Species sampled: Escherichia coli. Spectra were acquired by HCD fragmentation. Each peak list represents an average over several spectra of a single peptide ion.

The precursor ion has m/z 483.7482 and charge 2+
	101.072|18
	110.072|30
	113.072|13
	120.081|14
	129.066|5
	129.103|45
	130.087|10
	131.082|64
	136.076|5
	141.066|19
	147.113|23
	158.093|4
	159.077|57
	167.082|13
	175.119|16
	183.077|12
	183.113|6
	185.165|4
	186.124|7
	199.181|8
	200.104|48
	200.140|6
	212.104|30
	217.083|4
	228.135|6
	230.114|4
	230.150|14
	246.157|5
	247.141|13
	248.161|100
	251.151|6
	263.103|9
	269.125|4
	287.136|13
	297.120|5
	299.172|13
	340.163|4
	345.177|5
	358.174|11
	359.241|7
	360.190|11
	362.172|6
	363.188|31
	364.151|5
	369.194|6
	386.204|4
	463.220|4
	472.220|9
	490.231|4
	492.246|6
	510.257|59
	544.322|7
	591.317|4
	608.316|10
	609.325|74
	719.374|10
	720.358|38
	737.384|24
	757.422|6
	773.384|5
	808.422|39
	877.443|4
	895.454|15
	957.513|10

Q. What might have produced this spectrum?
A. ASAQVFDTK (firm)

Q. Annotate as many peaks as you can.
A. 101.072 immonium Q, 120.081 immonium F, 129.103 y1-H2O, 130.087 y1-NH3, 131.082 a2, 141.066 b2-H2O, 147.113 y1, 159.077 b2, 200.104 internal AQ, 200.140 internal QV-CO, 212.104 b3-H2O, 217.083 internal DT, 228.135 internal QV, 230.114 b3, 230.150 y2-H2O, 247.141 internal VF, 248.161 y2, 263.103 internal FD, 269.125 internal SAQ-H2O, 287.136 internal SAQ, 299.172 internal AQV, 340.163 b4-H2O, 345.177 y3-H2O, 358.174 b4, 360.190 y6-H2O^2, 362.172 internal VFD, 363.188 y3, 364.151 internal FDT, 369.194 y6^2, 386.204 internal SAQV, 463.220 internal VFDT, 490.231 internal QVFD, 492.246 y4-H2O, 510.257 y4, 591.317 y5-H2O, 609.325 y5, 719.374 y6-H2O, 720.358 y6-NH3, 737.384 y6, 808.422 y7, 877.443 y8-H2O, 895.454 y8

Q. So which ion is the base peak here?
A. The ion y2 gives the peak at m/z 248.161; it corresponds to the last 2 residues (TK), charge 1+.

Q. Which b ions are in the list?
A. b2, b3 and b4.

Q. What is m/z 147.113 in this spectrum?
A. That's y1 at m/z 147.113, in other words the last residue (K), charge 1+.